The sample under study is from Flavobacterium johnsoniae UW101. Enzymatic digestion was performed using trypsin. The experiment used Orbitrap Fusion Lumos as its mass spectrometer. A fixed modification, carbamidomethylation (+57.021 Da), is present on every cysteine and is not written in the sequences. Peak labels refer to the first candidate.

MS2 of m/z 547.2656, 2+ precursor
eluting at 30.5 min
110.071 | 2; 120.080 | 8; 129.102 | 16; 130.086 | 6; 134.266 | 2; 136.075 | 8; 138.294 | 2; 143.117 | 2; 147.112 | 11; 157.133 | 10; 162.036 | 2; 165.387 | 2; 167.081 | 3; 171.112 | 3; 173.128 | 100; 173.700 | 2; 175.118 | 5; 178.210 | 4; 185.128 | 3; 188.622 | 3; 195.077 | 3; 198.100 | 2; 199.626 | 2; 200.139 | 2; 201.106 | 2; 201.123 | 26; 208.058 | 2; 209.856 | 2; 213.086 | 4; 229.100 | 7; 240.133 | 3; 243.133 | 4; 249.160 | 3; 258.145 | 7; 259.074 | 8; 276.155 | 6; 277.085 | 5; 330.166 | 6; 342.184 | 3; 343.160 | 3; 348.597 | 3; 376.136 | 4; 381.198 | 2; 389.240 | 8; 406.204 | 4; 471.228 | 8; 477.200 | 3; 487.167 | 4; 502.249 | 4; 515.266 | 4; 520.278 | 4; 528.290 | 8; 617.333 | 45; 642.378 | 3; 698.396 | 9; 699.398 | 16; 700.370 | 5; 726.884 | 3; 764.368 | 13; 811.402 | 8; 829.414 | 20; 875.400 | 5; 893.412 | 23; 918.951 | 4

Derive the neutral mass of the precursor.
M = (m/z − 1.00728) × 2 = 1092.517 Da.

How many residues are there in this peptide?
Residues: 9.

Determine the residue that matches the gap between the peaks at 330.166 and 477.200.
Peak-to-peak difference 147.034; matches methionine (M) with oxidation, residue mass 147.035.

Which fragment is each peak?
147.112 = y1 +K | 276.155 = y2 +E | 389.240 = y3 +L | 520.278 = y4 +M | 617.333 = y5 +P | 764.368 = y6 +M[Oxidation] | 893.412 = y7 +E | 201.123 = b2 +SL | 330.166 = b3 +E | 477.200 = b4 +M[Oxidation] | 129.102 = y1-H2O | 130.086 = y1-NH3 | 258.145 = y2-H2O | 700.370 = y6-CH4SO | 829.414 = y7-CH4SO | 875.400 = y7-H2O | 173.128 = a2 | 515.266 = precursor-CH4SO^2 | 201.106 = int(PM-CO) | 229.100 = int(PM) | 243.133 = int(LE) | 259.074 = int(EM[Oxidation]-H2O) | 277.085 = int(EM[Oxidation]) | 342.184 = int(PML) | 376.136 = int(M[Oxidation]PM) | 471.228 = int(PMLE)

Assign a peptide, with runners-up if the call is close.
SLEM[Oxidation]PMLEK, confident, 99%

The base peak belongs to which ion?
The annotation at m/z 173.128 is a2, which stands for the first 2 residues (SL), charge 1+, minus CO.

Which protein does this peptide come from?
MotA/TolQ/ExbB proton channel (Fjoh_0493, A5FMP4), residues 165 to 173.